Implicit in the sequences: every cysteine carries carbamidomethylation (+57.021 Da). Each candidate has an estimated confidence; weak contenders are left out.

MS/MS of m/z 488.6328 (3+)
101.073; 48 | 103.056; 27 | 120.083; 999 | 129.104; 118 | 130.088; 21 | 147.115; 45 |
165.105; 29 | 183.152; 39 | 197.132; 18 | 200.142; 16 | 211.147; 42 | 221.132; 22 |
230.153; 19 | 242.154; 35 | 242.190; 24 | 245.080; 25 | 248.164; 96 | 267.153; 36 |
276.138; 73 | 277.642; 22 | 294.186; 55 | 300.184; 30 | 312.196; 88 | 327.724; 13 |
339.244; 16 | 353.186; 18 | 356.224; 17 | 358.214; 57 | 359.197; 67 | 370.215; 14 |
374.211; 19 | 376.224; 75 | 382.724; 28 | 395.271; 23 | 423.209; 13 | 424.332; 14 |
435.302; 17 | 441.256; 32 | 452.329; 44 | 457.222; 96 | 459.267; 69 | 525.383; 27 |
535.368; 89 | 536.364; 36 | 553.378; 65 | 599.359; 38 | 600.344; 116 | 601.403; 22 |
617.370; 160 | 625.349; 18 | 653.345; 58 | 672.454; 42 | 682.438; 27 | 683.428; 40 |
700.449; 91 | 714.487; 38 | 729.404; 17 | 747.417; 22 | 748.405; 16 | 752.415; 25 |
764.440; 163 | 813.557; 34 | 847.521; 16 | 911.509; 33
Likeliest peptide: KLPLTFFQIQTK
Estimated confidence: high
Modifications: none
Precursor error: +14.9 ppm
Intensity explained: 82%
Bond coverage: 9 of 11
Observed mass: 1462.877 Da
Fragment assignments: Imm-Q at 101.073 | Imm-F at 120.083 | y1-H2O at 129.104 | y1-NH3 at 130.088 | y1 at 147.115 | internal LP-CO at 183.152 | internal LP at 211.147 | y2-H2O at 230.153 | internal QI at 242.154 | b2 at 242.190 | y2 at 248.164 | internal FQ at 276.138 | internal PLT-H2O at 294.186 | y5-H2O++ at 300.184 | internal PLT at 312.196 | b3 at 339.244 | y3-H2O at 358.214 | y3-NH3 at 359.197 | internal QIQ at 370.215 | y6-NH3++ at 374.211 | y3 at 376.224 | y6++ at 382.724 | internal FFQ at 423.209 | a4 at 424.332 | b4-NH3 at 435.302 | b4 at 452.329 | internal PLTF at 459.267 | a5 at 525.383 | b5-H2O at 535.368 | b5 at 553.378 | y5-H2O at 599.359 | y5-NH3 at 600.344 | y5 at 617.370 | a6 at 672.454 | b6-H2O at 682.438 | b6-NH3 at 683.428 | b6 at 700.449 | y6-NH3 at 747.417 | y6 at 764.440 | b7 at 847.521 | y7 at 911.509
Probable co-eluting peptide: RGDGAPVVIIELVK [z=3] - b5 at 457.222 | y5 at 601.403 | b7 at 653.345 | y6 at 714.487 | b8 at 752.415 | y7 at 813.557

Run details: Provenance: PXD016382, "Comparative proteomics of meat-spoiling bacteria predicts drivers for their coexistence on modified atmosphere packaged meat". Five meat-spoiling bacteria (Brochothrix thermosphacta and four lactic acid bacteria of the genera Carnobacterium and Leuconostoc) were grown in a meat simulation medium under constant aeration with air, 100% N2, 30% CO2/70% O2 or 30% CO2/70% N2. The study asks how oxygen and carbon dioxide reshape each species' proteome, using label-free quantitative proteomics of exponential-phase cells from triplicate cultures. Enzymatic digestion was performed using trypsin. Acquisition details: instrument Q Exactive HF-X, fragmentation HCD.